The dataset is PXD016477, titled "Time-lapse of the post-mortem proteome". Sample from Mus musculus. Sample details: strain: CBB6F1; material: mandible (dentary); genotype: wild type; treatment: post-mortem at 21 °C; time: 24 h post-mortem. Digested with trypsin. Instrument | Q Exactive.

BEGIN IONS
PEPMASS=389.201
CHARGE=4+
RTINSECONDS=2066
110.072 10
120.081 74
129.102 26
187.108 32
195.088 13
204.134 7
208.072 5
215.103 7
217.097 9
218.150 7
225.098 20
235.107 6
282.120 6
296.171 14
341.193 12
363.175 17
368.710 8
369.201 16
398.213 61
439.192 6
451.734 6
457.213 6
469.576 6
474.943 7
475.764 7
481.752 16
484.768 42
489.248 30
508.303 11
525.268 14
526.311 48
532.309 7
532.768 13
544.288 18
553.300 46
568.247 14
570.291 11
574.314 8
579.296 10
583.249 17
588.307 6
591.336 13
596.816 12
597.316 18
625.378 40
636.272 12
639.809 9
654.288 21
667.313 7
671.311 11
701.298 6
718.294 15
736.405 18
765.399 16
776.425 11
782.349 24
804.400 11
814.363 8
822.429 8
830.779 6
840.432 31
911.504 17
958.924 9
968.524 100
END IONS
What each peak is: {"204.134": "y2 +GK", "341.193": "y3 +H", "398.213": "y4 +G", "526.311": "y5 +K", "625.378": "y6 +V", "911.504": "y9 +SAQ", "968.524": "y10 +G", "484.768": "y10++", "553.300": "y11++ +H", "369.201": "y11+++", "596.816": "y12++ +S", "469.576": "y14+++ +DV", "129.102": "y1-H2O", "187.108": "y2-NH3", "736.405": "y7-NH3", "368.710": "y7-NH3++", "475.764": "y10-H2O++", "544.288": "y11-H2O++", "588.307": "y12-NH3++", "568.247": "b5-H2O", "667.313": "b13-NH3++", "235.107": "a2", "195.088": "int(HG)", "215.103": "int(DV)", "225.098": "int(SH)", "282.120": "int(SHG)", "439.192": "int(DVSH)", "110.072": "Imm-H", "120.081": "Imm-F"}
Top candidate: FDVSHGSAQVKGHGK [0.99]
Modified residues: none | Share of listed intensity explained: 61% | Neutral mass: 1552.775 Da | Specificity: one end was not made by the enzyme | Order not shown by the fragments: D2-V3, S7-Q9, G14-K15